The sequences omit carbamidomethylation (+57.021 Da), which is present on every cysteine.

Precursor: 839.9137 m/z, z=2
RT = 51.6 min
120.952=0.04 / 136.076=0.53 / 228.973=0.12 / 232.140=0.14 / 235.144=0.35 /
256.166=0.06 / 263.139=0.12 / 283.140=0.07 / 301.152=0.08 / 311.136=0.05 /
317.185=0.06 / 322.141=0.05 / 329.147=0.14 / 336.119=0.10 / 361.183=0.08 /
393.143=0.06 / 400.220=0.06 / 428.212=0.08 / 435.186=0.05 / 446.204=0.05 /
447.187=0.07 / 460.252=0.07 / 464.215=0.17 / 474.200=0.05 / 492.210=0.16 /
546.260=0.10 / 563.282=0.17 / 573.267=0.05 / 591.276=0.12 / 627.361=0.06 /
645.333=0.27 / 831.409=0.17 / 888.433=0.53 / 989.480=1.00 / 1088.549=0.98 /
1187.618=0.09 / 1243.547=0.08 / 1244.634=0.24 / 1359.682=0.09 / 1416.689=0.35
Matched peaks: 232.140 = y2 | 361.183 = y3 | 460.252 = y4 | 645.333 = y6 | 831.409 = y7 | 888.433 = y8 | 989.480 = y9 | 1088.549 = y10 | 1187.618 = y11 | 1244.634 = y12 | 1416.689 = y14 | 263.139 = b2 | 435.186 = b4 | 492.210 = b5 | 591.276 = b6 | 474.200 = b5-H2O | 573.267 = b6-H2O | 235.144 = a2 | 464.215 = a5 | 563.282 = a6 | 256.166 = int(GVV) | 329.147 = int(GDGV) | 336.119 = int(YGD) | 393.143 = int(YGDG) | 136.076 = Imm-Y
Candidate sequences:
1) VYGDGVVTGWGQVEGR 99%
Elemental formula: C74H111N21O24; Calculated mass: 1677.8111 Da; Precursor mass error: +1.0 ppm; Matched intensity: 85%; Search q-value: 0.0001; Neutral mass: 1677.813 Da; Order not shown by the fragments: V1-Y2, G3-D4, G11-Q12, G15-R16

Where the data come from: Sample conditions: organism: Metallosphaera javensis; material: whole cells; treatment: none (host monoculture). Cleavage enzyme: trypsin. MS instrument: Orbitrap Exploris 480 | fragmentation: HCD.